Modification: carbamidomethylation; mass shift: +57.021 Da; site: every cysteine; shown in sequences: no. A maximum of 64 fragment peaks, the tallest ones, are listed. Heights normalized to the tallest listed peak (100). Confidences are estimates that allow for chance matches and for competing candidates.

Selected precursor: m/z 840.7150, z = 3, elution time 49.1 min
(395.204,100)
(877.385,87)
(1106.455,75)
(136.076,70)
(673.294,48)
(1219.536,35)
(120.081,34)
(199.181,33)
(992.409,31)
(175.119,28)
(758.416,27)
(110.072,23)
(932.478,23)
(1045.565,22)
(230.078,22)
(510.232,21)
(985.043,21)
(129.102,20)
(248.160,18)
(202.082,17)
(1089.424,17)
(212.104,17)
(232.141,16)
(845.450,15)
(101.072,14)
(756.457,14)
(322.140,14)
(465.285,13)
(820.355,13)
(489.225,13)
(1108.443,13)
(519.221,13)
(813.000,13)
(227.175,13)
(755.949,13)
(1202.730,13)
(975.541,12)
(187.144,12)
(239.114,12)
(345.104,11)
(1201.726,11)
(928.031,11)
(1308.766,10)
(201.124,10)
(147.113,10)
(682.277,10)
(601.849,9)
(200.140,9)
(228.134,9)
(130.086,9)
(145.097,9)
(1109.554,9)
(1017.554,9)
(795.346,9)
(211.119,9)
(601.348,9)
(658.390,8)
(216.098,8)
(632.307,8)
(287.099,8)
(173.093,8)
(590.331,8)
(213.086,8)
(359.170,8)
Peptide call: YSQTGYLSSSNIINDGFYDYGR [90%]
Mods: none
Theoretical neutral mass: 2519.1241 Da
Mass error: -0.4 ppm
Bond coverage: 10 of 21
Protein: Armadillo repeat-containing protein 3 (ARMC3, Q5W041)
Position in protein: 556-577
Observed mass: 2519.123 Da
Stretches of unproven order: Y1-I12
Marked peaks:
mz,ion
101.07,imm(Q)
120.08,imm(F)
136.08,imm(Y)
175.12,y(1)
199.18,int. II-CO
200.14,int. NI-CO
201.12,int. LS
202.08,int. SN
216.10,int. SQ
227.18,int. II
228.13,int. NI
230.08,int. ND
232.14,y(2)
287.10,int. NDG
322.14,int. TGY
395.20,y(3)
510.23,y(4)
519.22,b(5)-H2O
673.29,y(5)
682.28,b(6)-H2O
820.36,y(6)
877.39,y(7)
992.41,y(8)
1089.42,y(9)-NH3
1106.46,y(9)
1219.54,y(10)

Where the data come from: The sample material stems from Homo sapiens. Recorded for this sample: material: ejaculated spermatozoa. Cleaved with trypsin. The fragments were produced by HCD.